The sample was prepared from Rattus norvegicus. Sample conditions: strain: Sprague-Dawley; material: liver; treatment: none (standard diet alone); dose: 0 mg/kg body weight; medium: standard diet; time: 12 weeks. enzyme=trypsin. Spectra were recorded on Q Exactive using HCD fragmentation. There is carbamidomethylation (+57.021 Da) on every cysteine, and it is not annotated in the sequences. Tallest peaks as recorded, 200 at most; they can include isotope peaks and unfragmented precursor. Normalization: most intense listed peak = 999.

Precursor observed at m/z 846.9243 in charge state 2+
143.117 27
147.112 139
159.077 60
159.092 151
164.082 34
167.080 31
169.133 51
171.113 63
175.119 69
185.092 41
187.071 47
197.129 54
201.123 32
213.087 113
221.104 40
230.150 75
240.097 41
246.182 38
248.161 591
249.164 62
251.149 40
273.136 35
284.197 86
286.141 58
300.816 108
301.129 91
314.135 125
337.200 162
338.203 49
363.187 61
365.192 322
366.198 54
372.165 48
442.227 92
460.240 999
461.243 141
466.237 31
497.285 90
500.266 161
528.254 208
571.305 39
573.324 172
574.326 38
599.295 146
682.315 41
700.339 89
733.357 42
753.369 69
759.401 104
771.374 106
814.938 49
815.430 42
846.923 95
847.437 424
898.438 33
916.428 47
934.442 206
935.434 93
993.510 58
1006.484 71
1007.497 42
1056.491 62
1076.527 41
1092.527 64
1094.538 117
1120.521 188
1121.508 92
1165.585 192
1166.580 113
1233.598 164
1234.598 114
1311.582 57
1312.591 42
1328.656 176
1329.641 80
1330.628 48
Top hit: AGVHYATAYWLPDTK (99%)
Modified residues: none | Theoretical neutral mass: 1691.8308 Da | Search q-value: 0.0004 | Observed mass: 1691.834 Da | Peptide ends: one end was not made by the enzyme | Residues whose order the peaks leave open: A1-V3
Identified fragments: 460.240 y4, 248.161 y2, 365.192 b4, 528.254 b5, 934.442 b9, 1165.585 y10, 1120.521 b10, 1328.656 y11, 573.324 y5, 1233.598 b11, 337.200 a4, 159.092 imm W, 599.295 b6, 461.243 y4 isotope, 147.112 y1, 314.135 PDT internal, 1094.538 y9, 1234.598 b11 isotope, 213.087 PD internal, 1166.580 y10 isotope, 771.374 b8, 759.401 y6, 846.923 parent 2+, 442.227 y4-H2O, 301.129 HY internal, 700.339 b7, 230.150 y2-H2O, 753.369 b8-H2O, 1092.527 a10, 249.164 y2 isotope, 363.187 y3, 993.510 y8, 366.198 b4 isotope, 338.203 a4 isotope, 372.165 HYA internal, 916.428 b9-H2O, 733.357 y12 2+, 185.092 PD-CO internal, 1076.527 y9-H2O, 574.326 y5 isotope, 273.136 HY-CO internal